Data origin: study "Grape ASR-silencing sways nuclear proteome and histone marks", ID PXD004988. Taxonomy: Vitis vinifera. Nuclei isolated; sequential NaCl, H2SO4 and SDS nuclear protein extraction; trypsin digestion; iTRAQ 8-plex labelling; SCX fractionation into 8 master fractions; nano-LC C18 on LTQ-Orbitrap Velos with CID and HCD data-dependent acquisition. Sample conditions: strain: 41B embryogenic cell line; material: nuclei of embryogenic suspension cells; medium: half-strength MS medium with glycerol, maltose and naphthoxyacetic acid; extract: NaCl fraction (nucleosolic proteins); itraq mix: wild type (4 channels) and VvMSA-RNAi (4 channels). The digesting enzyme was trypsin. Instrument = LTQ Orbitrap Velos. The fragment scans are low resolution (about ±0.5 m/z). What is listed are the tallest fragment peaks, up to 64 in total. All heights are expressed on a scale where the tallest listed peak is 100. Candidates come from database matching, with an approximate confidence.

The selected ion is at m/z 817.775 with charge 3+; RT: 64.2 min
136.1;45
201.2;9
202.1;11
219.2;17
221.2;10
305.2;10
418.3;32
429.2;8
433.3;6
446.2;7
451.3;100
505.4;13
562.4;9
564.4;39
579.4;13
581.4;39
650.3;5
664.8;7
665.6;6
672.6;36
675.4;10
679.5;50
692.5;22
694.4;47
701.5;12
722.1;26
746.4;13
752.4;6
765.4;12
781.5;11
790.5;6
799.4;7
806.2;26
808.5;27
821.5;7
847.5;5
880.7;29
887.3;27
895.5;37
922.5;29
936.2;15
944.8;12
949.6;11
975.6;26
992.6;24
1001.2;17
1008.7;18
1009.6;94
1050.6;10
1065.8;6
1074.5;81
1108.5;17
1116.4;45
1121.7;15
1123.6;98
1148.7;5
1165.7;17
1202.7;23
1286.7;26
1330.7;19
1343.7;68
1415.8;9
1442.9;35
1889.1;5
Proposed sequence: [iTRAQ8plex]-LYISNLDYGVSNEDIK[iTRAQ8plex], confident
Elemental formula: C96[13C]14H175N25[15N]2O35
Bond coverage: 15 of 15
Ions assigned:
136.1;45 "immonium Y"
201.2;9 "unknown"
202.1;11 "unknown"
219.2;17 "unknown"
221.2;10 "unknown"
305.2;10 "unknown"
418.3;32 "b1"
429.2;8 "unknown"
433.3;6 "y1-H2O"
446.2;7 "unknown"
451.3;100 "y1"
505.4;13 "y6 2+"
562.4;9 "b7 2+"
564.4;39 "y2"
579.4;13 "unknown"
581.4;39 "b2"
650.3;5 "unknown"
664.8;7 "y9 2+"
665.6;6 "unknown"
672.6;36 "b9 2+"
675.4;10 "unknown"
679.5;50 "y3"
692.5;22 "unknown"
694.4;47 "b3"
701.5;12 "unknown"
722.1;26 "b10 2+"
746.4;13 "unknown"
752.4;6 "unknown"
765.4;12 "b11 2+"
781.5;11 "b4"
790.5;6 "y4-H2O"
799.4;7 "unknown"
806.2;26 "unknown"
808.5;27 "y4"
821.5;7 "unknown"
847.5;5 "unknown"
880.7;29 "unknown"
887.3;27 "b13 2+"
895.5;37 "b5"
922.5;29 "y5"
936.2;15 "y14 2+"
944.8;12 "b14 2+"
949.6;11 "unknown"
975.6;26 "unknown"
992.6;24 "unknown"
1001.2;17 "b15 2+"
1008.7;18 "b6"
1009.6;94 "y6"
1050.6;10 "unknown"
1065.8;6 "unknown"
1074.5;81 "unknown"
1108.5;17 "unknown"
1116.4;45 "unknown"
1121.7;15 "unknown"
1123.6;98 "b7"
1148.7;5 "y8-NH3"
1165.7;17 "y8"
1202.7;23 "unknown"
1286.7;26 "b8"
1330.7;19 "unknown"
1343.7;68 "b9"
1415.8;9 "unknown"
1442.9;35 "b10"
1889.1;5 "unknown"